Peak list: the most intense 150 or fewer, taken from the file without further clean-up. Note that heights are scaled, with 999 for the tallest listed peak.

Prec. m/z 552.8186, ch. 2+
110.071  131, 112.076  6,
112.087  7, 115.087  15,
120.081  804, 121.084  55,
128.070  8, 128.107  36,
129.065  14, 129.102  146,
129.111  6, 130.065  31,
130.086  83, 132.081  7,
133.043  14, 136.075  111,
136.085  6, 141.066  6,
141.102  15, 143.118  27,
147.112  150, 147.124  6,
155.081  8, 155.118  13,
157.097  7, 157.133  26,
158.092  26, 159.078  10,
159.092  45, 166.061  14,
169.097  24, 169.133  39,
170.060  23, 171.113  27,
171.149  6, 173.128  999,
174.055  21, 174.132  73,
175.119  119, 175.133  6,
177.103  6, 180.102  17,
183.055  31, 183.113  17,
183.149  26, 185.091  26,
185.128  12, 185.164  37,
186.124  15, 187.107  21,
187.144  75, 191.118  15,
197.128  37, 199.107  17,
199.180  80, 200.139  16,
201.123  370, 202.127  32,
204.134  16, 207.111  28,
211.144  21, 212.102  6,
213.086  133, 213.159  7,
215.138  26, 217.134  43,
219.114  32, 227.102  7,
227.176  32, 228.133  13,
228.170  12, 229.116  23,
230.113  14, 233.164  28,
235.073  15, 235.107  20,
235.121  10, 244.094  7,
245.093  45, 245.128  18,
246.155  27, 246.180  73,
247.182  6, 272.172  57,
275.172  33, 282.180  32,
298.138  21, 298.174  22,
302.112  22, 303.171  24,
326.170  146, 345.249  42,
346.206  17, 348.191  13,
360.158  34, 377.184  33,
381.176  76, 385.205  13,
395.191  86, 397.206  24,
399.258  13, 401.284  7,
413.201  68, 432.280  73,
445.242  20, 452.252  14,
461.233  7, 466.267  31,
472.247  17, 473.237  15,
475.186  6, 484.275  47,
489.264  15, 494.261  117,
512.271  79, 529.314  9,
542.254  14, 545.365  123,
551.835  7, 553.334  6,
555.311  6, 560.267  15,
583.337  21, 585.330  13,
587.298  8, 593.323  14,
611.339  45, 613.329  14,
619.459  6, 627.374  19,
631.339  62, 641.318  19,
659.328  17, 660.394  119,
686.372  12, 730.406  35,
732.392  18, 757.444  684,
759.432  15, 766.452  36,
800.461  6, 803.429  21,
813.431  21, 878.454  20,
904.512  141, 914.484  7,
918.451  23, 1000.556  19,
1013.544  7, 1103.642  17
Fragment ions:
F immonium 120.081
F immonium isotope 121.084
y1-H2O 129.102
y1-NH3 130.086
y1 147.112
internal SV-H2O 169.097
a2 173.128
a2 isotope 174.132
b2-H2O 183.113
internal PD-CO 185.091
internal SV 187.107
b2 201.123
b2 isotope 202.127
internal PD 213.086
internal FP-CO 217.134
y2-H2O 228.170
internal DL 229.116
internal FP 245.128
y2 246.180
y2 isotope 247.182
internal PDL 326.170
y3 345.249
b3 348.191
internal FPD 360.158
internal LSVV 399.258
internal PDLS 413.201
y4 432.280
b4 445.242
internal IFPD 473.237
internal PDLSV 512.271
b5-H2O 542.254
y5 545.365
b5 560.267
internal PDLSVV 611.339
y6 660.394
y7 757.444
y8 904.512
Proposed peptide: SIFPDLSVVK (prob. 0.99)
Modifications: none | Chemical formula: C52H85N11O15 | Calculated monoisotopic mass: 1103.6227 Da | Precursor error: -0.0 ppm | Bond coverage: 8 of 9 | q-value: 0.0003 | Protein: Uncharacterized protein LOC118262933 (LOC118262933, A0A9R0CVC9) | Protein positions: 20-29 | Protein's organism: Spodoptera frugiperda | Residues whose order the peaks leave open: S1-I2

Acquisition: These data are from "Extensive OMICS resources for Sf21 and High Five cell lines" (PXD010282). Species listed for the study: Spodoptera frugiperda and Trichoplusia ni. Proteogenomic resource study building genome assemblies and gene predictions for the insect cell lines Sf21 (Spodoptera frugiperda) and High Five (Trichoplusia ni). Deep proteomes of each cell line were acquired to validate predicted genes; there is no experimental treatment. Conditions of this sample: strain: Sf21; material: cells; extract: tryptic peptides, high pH reversed-phase prefractionated; method: MaxQuant Andromeda peak list, HCD FTMS. The sample was digested using trypsin. Note that fragments of known charge are reported as if singly charged.